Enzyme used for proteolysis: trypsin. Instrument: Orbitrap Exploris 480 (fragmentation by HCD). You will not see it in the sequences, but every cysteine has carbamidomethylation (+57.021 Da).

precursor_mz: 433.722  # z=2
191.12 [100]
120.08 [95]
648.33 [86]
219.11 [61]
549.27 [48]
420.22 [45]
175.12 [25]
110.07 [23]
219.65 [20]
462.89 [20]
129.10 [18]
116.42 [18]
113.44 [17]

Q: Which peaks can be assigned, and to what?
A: 175.12 (y1+ +R), 420.22 (y4+ +SGT), 549.27 (y5+ +E), 648.33 (y6+ +V), 219.11 (b2+ +AF), 191.12 (a2+), 120.08 (immonium F)

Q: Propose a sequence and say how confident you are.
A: AFVESGTR
Match probability: 99%
Close rivals: none

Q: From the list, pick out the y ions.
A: y1, y4, y5 and y6.

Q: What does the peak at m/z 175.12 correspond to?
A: Peak at m/z 175.12, assigned y1+: the last residue (R), charge 1+.

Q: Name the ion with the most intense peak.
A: You are looking at a2+ at m/z 191.12, which corresponds to the first 2 residues (AF), charge 1+, minus CO.